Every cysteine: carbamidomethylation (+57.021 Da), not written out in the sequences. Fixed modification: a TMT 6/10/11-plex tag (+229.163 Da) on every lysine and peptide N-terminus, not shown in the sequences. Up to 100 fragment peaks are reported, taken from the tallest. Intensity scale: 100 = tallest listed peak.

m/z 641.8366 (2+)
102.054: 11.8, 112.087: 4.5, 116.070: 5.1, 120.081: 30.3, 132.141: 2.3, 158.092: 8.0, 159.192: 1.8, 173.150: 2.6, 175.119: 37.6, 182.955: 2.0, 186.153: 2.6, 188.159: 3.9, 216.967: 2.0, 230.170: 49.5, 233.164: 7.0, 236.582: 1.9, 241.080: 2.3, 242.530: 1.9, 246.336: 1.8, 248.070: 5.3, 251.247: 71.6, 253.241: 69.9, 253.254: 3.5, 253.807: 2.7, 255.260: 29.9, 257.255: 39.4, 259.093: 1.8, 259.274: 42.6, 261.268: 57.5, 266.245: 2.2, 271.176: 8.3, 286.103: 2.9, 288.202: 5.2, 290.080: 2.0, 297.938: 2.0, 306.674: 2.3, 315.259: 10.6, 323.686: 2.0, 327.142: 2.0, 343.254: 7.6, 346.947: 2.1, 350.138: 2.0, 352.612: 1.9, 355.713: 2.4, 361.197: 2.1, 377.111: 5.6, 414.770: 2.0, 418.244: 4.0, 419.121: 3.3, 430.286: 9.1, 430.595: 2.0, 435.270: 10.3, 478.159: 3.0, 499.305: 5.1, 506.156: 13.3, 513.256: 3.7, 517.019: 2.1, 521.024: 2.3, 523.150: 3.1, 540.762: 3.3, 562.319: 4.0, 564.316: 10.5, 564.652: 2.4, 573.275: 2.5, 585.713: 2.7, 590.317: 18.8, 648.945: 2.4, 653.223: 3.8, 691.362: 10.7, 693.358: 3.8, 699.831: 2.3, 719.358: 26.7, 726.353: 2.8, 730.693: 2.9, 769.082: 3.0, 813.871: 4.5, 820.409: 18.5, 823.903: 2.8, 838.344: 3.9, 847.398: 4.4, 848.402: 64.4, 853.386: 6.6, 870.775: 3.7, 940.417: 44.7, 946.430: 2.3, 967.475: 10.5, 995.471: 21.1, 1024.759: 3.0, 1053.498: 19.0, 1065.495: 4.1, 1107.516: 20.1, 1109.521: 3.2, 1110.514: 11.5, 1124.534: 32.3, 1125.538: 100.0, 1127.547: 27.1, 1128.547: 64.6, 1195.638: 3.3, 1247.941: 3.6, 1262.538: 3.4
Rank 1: ISCEEFLR - 0.99
Elemental formula: C53[13C]4H92N13[15N]O17S
Theoretical neutral mass: 1281.6590 Da
Intensity explained: 38%
Bond coverage: 7 of 7
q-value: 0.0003
Protein: Sulfhydryl light chain (MGAL_10B031769, A0A8B6CFE5)
Residues: 129-136
Observed mass: 1281.659 Da
Annotated peaks:
* 102.054 = imm. E
* 112.087 = imm. R-NH3
* 120.081 = imm. F
* 158.092 = y_1-NH3
* 175.119 = y_1
* 230.170 = intact tag
* 271.176 = y_2-NH3
* 288.202 = y_2
* 315.259 = a_1
* 343.254 = b_1
* 377.111 = int. SCE
* 418.244 = y_3-NH3
* 419.121 = int. CEE
* 430.286 = b_2
* 435.270 = y_3
* 506.156 = int. SCEE
* 562.319 = a_3
* 564.316 = y_4
* 590.317 = b_3
* 691.362 = a_4
* 693.358 = y_5
* 719.358 = b_4
* 820.409 = a_5
* 848.402 = b_5
* 853.386 = y_6
* 940.417 = y_7
* 967.475 = a_6
* 995.471 = b_6

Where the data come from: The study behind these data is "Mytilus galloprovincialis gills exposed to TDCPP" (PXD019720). Sample: Mytilus galloprovincialis. Conditions of this sample: run type: fraction series; material: gills; mixed conditions: control, solvent control (acetone) and TDCPP 10 µg/L at 7 and 28 days; extract: high pH reversed-phase peptide fraction; fraction: fraction 4. The protease here was trypsin. The measurements were made on LTQ Orbitrap Elite.